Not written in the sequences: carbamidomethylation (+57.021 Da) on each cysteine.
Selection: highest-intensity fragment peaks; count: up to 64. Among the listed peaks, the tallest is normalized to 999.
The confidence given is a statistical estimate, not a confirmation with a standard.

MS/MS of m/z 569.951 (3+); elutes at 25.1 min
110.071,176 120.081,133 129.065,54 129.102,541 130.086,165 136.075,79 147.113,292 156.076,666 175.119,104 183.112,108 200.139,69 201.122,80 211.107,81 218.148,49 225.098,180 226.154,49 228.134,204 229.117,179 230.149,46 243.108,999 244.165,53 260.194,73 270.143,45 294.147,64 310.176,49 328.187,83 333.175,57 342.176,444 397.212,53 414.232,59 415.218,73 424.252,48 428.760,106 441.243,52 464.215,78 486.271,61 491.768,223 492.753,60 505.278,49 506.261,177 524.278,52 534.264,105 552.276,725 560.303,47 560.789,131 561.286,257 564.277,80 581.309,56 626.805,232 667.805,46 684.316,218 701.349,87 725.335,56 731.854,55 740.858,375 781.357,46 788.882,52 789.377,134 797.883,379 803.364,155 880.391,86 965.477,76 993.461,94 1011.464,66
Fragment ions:
552.276  y9-18^2
129.102  y1-18
797.883  y13^2
740.858  y12^2
147.113  y1
561.286  y9^2
626.805  y10^2
684.316  y11^2
228.134  b2
110.071  imm H
130.086  y1-17
789.377  y13-17^2
211.107  b2-17
564.277  precursor-17^3
464.215  y4
200.139  a2
492.753  y8^2
333.175  y3
731.854  y12-18^2
788.882  y13-18^2
781.357  b13^2
Top candidate: LNLDMHQRVHMGEK - confident
PTMs: none | Chemical formula: C71H118N24O21S2 | Calculated mass: 1706.8345 Da | Backbone bonds with an ion: 9 of 13 | Measured neutral mass: 1706.831 Da

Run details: Precursors were fragmented using HCD. Material: synthetic peptides.